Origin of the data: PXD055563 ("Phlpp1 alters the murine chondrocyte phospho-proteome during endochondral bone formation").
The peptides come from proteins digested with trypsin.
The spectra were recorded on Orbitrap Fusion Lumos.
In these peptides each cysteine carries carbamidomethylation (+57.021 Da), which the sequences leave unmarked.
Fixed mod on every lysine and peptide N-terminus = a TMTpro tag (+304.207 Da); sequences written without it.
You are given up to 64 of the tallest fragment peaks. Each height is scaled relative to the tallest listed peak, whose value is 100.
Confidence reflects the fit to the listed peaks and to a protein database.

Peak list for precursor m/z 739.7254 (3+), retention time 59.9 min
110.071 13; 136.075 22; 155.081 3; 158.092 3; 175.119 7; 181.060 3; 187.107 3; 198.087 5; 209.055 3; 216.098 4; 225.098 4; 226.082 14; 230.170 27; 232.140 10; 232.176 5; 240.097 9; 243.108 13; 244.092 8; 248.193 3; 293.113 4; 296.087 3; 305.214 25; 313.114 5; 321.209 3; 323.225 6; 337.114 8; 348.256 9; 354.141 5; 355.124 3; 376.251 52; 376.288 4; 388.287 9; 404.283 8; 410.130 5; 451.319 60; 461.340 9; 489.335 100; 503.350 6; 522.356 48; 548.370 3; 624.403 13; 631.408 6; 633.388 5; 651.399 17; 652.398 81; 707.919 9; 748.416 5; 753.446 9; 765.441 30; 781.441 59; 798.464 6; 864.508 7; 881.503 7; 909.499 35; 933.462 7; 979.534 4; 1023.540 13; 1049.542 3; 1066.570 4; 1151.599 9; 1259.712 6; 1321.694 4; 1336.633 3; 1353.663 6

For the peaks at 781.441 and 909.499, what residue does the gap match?
Spacing 128.058 -> glutamine (Q), residue mass 128.059.

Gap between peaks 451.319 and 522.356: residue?
Observed 71.037, residue mass 71.037, matched to alanine (A).

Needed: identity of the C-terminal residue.
The residue is lysine (K).

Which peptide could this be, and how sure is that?
ALYEQNQSDVNEAK (firm)

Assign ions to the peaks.
immonium Y = 136.075 | int QS-H2O = 198.087 | int QS = 216.098 | int NE-H2O = 226.082 | int QN = 243.108 | int NE = 244.092 | int YE = 293.113 | whole tag = 305.214 | a1+ = 348.256 | b1+ = 376.251 | y1+ = 451.319 | a2+ = 461.340 | b2+ = 489.335 | y2+ = 522.356 | a3+ = 624.403 | y3-H2O+ = 633.388 | y3+ = 651.399 | b3+ = 652.398 | y4-NH3+ = 748.416 | a4+ = 753.446 | y4+ = 765.441 | b4+ = 781.441 | y5+ = 864.508 | a5+ = 881.503 | b5+ = 909.499 | y6+ = 979.534 | b6+ = 1023.540 | y7-NH3+ = 1049.542 | y7+ = 1066.570 | b7+ = 1151.599 | b9-NH3+ = 1336.633 | b9+ = 1353.663

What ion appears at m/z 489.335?
For m/z 489.335, the assignment is b2+: the first 2 residues (AL), charge 1+.

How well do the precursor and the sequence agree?
The calculated m/z is 739.7263, so the error is -1.2 ppm.

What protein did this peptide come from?
DNA replication complex GINS protein PSF1 (Gins1, Q9CZ15), residues 38 to 51.

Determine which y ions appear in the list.
y1, y2, y3, y4, y5, y6 and y7.